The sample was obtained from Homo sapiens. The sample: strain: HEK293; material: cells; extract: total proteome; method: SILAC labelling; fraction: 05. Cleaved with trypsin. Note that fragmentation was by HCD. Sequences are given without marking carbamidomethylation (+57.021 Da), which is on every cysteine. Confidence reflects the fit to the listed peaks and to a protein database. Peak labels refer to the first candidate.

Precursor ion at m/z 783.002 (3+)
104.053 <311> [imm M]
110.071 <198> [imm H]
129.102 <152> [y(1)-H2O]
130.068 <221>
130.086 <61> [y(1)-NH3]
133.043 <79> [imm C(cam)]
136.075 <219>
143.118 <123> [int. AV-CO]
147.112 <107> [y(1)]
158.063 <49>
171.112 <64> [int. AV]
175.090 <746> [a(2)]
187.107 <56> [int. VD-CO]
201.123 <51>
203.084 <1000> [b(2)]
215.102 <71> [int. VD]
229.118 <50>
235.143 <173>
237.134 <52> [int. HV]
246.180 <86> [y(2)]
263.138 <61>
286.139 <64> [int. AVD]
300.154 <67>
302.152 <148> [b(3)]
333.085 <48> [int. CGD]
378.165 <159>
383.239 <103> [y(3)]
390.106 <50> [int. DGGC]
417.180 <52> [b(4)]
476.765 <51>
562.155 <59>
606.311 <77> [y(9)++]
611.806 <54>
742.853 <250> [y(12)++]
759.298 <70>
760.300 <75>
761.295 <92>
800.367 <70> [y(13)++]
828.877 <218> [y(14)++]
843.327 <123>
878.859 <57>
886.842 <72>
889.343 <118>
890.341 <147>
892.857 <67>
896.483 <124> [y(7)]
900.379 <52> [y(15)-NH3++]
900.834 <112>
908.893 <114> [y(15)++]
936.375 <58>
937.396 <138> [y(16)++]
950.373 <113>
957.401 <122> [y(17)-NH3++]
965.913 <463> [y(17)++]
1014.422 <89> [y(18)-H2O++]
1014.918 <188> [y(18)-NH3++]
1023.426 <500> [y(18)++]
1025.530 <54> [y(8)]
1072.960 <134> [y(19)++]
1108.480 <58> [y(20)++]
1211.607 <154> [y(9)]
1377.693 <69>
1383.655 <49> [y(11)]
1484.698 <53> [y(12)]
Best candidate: MAVDGGCGDTGDWEGRWNHVK (prob. 0.99)
Calculated monoisotopic mass: 2345.9906 Da; Matched intensity: 73%; Protein: NEDD8-activating enzyme E1 catalytic subunit (UBA3, Q8TBC4); Position in protein: 22-42; Neutral mass: 2345.984 Da